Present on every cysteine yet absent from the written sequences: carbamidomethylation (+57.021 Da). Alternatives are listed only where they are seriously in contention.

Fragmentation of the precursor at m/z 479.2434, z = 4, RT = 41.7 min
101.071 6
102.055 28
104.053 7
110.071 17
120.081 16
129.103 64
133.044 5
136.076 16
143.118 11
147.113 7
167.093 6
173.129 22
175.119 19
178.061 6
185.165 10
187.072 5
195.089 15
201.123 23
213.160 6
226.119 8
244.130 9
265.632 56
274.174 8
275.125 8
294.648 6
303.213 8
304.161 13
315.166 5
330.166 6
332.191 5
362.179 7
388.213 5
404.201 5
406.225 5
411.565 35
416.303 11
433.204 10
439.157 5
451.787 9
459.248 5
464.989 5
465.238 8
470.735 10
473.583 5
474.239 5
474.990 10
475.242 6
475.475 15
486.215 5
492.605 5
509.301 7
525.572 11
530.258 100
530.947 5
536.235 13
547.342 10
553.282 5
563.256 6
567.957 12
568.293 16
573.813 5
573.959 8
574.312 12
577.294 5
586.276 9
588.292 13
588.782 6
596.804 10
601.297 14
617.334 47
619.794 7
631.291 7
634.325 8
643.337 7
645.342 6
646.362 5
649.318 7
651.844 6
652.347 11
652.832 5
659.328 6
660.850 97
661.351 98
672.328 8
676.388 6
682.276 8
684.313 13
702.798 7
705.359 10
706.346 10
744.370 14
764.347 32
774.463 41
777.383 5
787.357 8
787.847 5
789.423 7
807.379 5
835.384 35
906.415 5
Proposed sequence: GHEDKDARDTLEMIKR
Match probability: 99%
Chemical formula: C78H132N26O28S
Calculated mass: 1912.9425 Da
Precursor mass error: +1.0 ppm
Bonds covered: 11 of 15
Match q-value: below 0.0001
Neutral mass: 1912.944 Da
Marked peaks:
411.565 y10^3+
102.055 immonium E
175.119 y1
110.071 immonium H
195.089 b2
684.313 b12^2+
416.303 y3
474.990 precursor-17^4+
547.342 y4
303.213 y2
274.174 y4^2+
573.959 y14^3+
682.276 b6
275.125 b5-18^2+
465.238 y15^4+ M+1
104.053 immonium M
619.794 b11^2+
475.242 precursor-17^4+ M+1
167.093 a2
563.256 b10^2+
676.388 y5
492.605 y12^3+
464.989 y15^4+
439.157 b4
530.947 y13^3+
Probable co-eluting peptide: KYDEIDAAPEER/3 at m/z 479.23, with y2 304.161, y3 433.204, y4 530.258, b4 536.235, y5 601.297, b5 649.318, y6 672.328, b6 764.347, y7 787.357, b7 835.384

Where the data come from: Sample details: material: tempeh; extract: SDS lysate, S-Trap tryptic peptides. The digesting enzyme was trypsin. Instrument: Orbitrap Exploris 480; fragmentation: HCD.